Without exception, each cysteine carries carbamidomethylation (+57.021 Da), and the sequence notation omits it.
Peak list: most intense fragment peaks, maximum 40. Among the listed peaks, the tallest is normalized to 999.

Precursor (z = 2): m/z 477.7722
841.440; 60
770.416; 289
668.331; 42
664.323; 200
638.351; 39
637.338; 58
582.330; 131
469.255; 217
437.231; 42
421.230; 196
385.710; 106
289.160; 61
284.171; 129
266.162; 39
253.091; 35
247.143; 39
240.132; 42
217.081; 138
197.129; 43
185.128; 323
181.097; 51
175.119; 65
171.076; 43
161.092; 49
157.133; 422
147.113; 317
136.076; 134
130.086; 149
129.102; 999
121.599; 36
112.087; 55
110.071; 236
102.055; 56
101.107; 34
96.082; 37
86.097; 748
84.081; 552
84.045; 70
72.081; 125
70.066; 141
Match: LASTLGQHK
Probability correct: 99%
Mods: none
Theoretical neutral mass: 953.5294 Da
Precursor mass error: +0.4 ppm
Matched intensity: 77%
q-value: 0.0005
Observed mass: 953.530 Da
Stretches of unproven order: S3-T4, G6-Q7
Fragment matches: 147.113 = y1, 284.171 = y2, 469.255 = y4, 582.330 = y5, 770.416 = y7, 385.710 = y7^2+, 841.440 = y8, 421.230 = y8^2+, 185.128 = b2, 129.102 = y1-H2O, 130.086 = y1-NH3, 266.162 = y2-H2O, 157.133 = a2, 84.045 = Q-NH3 immonium, 84.081 = K-NH3 immonium, 86.097 = L/I immonium, 101.107 = K immonium, 110.071 = H immonium

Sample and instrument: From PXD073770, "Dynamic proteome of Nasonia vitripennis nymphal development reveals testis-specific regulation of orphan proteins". Sample source (organism): Nasonia vitripennis. Digestion enzyme: trypsin. The experiment used Q Exactive HF as its mass spectrometer.